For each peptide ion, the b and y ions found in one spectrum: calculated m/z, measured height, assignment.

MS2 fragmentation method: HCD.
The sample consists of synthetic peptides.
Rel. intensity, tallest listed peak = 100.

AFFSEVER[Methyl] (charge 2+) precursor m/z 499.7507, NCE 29
1. 189.135:7% y1
2. 219.113:31% b2
3. 318.177:4% y2
4. 366.181:3% b3
5. 390.698:8% y6^2+
6. 417.246:13% y3
7. 464.232:1% y7^2+
8. 546.288:22% y4
9. 633.320:75% y5
10. 780.389:100% y6
11. 927.457:2% y7

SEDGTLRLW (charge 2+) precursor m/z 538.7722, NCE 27
1. 205.097:11% y1
2. 217.082:47% b2
3. 318.181:6% y2
4. 332.109:11% b3
5. 380.185:1% b7^2+
6. 389.130:2% b4
7. 474.282:10% y3
8. 490.178:2% b5
9. 587.366:17% y4
10. 688.414:9% y5
11. 745.436:33% y6
12. 759.363:9% b7
13. 860.462:100% y7
14. 872.447:11% b8
15. 989.505:1% y8

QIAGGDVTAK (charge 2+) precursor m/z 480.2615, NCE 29
1. 147.113:12% y1
2. 218.150:10% y2
3. 242.150:10% b2
4. 319.198:17% y3
5. 359.690:11% y8^2+
6. 418.266:13% y4
7. 533.293:6% y5
8. 590.314:21% y6
9. 647.336:70% y7
10. 718.373:100% y8
11. 831.457:5% y9

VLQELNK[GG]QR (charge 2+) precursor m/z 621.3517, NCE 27
1. 175.119:15% y1
2. 213.160:37% b2
3. 303.178:20% y2
4. 330.183:2% y4^2+
5. 341.218:27% b3
6. 386.725:4% y5^2+
7. 451.246:1% y6^2+
8. 470.261:23% b4
9. 515.275:57% y7^2+
10. 545.315:20% y3
11. 571.817:40% y8^2+
12. 583.345:8% b5
13. 659.358:71% y4
14. 697.388:2% b6
15. 772.442:64% y5
16. 901.485:100% y6
17. 939.526:4% b7
18. 1029.544:89% y7
19. 1067.584:3% b8
20. 1142.628:4% y8

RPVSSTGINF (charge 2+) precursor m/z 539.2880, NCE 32
1. 166.086:55% y1
2. 280.129:27% y2
3. 343.185:4% b7^2+
4. 353.230:6% b3
5. 399.727:2% b8^2+
6. 440.262:2% b4
7. 456.749:3% b9^2+
8. 527.294:5% b5
9. 628.341:14% b6
10. 685.363:100% b7
11. 798.447:74% b8
12. 912.490:33% b9
13. 921.468:25% y9

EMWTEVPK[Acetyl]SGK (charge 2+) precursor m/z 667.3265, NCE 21
1. 147.113:2% y1
2. 204.134:4% y2
3. 261.090:15% b2
4. 291.166:9% y3
5. 444.245:2% y8^2+
6. 447.170:12% b3
7. 461.272:2% y4
8. 537.285:49% y9^2+
9. 548.217:8% b4
10. 558.325:100% y5
11. 602.805:2% y10^2+
12. 657.393:39% y6
13. 677.260:9% b5
14. 776.328:15% b6
15. 786.436:33% y7
16. 887.483:50% y8
17. 1043.487:2% b8
18. 1073.563:24% y9
19. 1130.519:2% b9

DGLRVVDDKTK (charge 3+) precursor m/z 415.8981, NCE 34
1. 147.113:59% y1
2. 173.056:10% b2
3. 188.631:14% y3^2+
4. 221.624:18% b4^2+
5. 246.145:82% y4^2+
6. 248.160:78% y2
7. 271.158:2% b5^2+
8. 286.140:4% b3
9. 303.658:7% y5^2+
10. 353.193:3% y6^2+
11. 376.255:38% y3
12. 442.241:85% b4
13. 480.777:22% y8^2+
14. 491.282:45% y4
15. 537.319:31% y9^2+
16. 541.309:59% b5
17. 565.830:45% y10^2+
18. 606.309:100% y5
19. 640.378:36% b6
20. 705.378:14% y6
21. 755.405:48% b7
22. 804.446:3% y7
23. 870.432:8% b8